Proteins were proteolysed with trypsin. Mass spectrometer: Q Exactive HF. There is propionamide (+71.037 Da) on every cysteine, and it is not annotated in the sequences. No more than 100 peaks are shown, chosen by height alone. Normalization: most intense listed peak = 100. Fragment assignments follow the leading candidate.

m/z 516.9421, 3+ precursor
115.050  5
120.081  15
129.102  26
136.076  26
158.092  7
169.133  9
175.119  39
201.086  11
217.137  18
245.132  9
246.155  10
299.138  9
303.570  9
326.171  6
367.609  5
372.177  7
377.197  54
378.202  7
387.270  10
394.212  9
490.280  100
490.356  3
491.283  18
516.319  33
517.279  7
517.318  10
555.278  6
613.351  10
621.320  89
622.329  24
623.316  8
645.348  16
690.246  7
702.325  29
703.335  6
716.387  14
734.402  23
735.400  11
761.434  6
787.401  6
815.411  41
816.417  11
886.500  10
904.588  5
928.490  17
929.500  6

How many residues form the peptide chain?
It has 13 residues.

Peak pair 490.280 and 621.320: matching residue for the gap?
The two peaks differ by 131.040; this matches methionine (M), residue mass 131.040.

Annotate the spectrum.
158.092 y1-17 | 175.119 y1 | 217.137 internal-LM-28 | 245.132 internal-LM | 246.155 y2 | 372.177 internal-EEI | 377.197 y3 | 378.202 y3 isotope | 490.280 y4 | 491.283 y4 isotope | 555.278 b5-18 | 621.320 y5 | 702.325 b6 | 734.402 y6 | 735.400 y6 isotope | 815.411 b7 | 816.417 b7 isotope | 928.490 b8 | 929.500 b8 isotope

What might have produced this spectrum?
{"SDLKEEILMLMAR": "almost certain, 99%"}

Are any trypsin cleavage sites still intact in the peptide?
The peptide has 1, after K4.